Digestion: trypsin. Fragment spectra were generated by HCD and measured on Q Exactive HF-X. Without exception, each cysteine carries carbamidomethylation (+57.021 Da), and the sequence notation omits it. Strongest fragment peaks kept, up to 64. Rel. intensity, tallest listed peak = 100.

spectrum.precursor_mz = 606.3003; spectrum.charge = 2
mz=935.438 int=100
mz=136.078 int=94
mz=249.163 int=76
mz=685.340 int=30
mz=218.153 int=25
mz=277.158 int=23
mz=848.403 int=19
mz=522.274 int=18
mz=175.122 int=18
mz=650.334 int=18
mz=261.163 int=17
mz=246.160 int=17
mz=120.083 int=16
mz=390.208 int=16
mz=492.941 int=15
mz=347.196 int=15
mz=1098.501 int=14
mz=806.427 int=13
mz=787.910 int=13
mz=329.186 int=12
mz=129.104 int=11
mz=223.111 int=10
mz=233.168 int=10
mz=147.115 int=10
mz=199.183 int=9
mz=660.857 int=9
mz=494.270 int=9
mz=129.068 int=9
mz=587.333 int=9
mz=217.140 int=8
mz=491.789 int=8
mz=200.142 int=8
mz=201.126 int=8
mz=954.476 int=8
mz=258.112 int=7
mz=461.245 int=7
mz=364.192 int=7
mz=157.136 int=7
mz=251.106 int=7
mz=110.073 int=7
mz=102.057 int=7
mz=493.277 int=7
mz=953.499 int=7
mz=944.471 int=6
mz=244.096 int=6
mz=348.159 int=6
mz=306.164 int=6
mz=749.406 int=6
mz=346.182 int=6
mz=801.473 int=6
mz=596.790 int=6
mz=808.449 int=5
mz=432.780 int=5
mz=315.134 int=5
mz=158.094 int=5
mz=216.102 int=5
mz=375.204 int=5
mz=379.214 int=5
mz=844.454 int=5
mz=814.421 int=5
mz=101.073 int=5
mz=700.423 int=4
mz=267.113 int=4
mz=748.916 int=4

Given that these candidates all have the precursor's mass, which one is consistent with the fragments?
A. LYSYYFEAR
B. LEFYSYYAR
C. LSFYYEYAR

Result: A, LYSYYFEAR.

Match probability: 0.99
Fragment assignments:
102.057: immonium E
120.083: immonium F
136.078: immonium Y
158.094: y1-NH3
175.122: y1
223.111: internal-YS-CO
246.160: y2
249.163: a2
251.106: internal-YS
277.158: b2
346.182: b3-H2O
348.159: internal-FEA
364.192: b3
375.204: y3
522.274: y4
685.340: y5
848.403: y6
935.438: y7
1098.501: y8
Likely co-fragmented peptide: GAEFGVGFEAAR, charge 2, m/z 605.81; its peaks: b2 129.068, b3 258.112, y6 650.334, y7 749.406, y8 806.427, y9 953.499